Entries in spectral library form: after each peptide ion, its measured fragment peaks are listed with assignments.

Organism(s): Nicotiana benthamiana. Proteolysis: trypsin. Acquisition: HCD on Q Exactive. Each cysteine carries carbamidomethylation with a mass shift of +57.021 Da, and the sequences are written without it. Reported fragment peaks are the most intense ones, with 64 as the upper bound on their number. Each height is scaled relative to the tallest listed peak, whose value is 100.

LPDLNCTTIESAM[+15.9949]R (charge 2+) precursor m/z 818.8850
- 159.112:21.64
- 175.120:38.25 <y1>
- 183.149:19.58 <a2>
- 187.107:30.69
- 201.123:17.82
- 211.144:21.91 <b2>
- 213.086:47.88
- 230.077:19.99
- 246.156:28.63
- 301.150:13.60
- 310.070:14.67
- 315.166:13.70
- 326.171:93.52 <b3>
- 329.146:30.24
- 398.167:16.88
- 411.261:27.63 <a4>
- 416.178:37.89
- 416.227:14.39 <y4-64>
- 439.257:19.94 <b4>
- 440.213:20.67 <int. PDLN>
- 480.224:24.76 <y4>
- 487.249:13.36
- 497.237:26.92
- 515.245:17.61
- 545.269:19.62 <y5-64>
- 553.299:30.47 <b5>
- 609.265:35.07 <y5>
- 658.352:16.49 <y6-64>
- 722.351:19.99 <y6>
- 730.347:58.36 <y13-64^2+>
- 753.838:13.95 <y13-17^2+>
- 759.401:19.37 <y7-64>
- 760.391:21.00
- 762.344:90.67 <y13^2+>
- 777.886:15.57
- 778.377:13.58
- 786.887:100.00 <precursor-64^2+>
- 793.378:16.35
- 809.889:20.82 <precursor-18^2+>
- 810.376:18.47 <precursor-17^2+>
- 823.396:47.88 <y7>
- 859.405:14.35
- 860.449:30.31 <y8-64>
- 904.973:16.46
- 922.400:21.40
- 924.443:42.16 <y8>
- 933.480:17.40
- 957.472:25.47
- 974.514:20.84
- 1020.484:35.49
- 1021.454:56.42
- 1056.533:37.10
- 1084.465:50.06 <y9>
- 1120.526:46.18
- 1132.536:35.16
- 1134.521:53.82 <y10-64>
- 1147.567:43.85
- 1170.638:18.34
- 1198.512:56.72 <y10>
- 1247.607:15.90 <y11-64>
- 1260.649:14.36
- 1311.607:20.76 <y11>
- 1362.633:29.48 <y12-64>
- 1426.623:32.34 <y12>
Conf.: 99%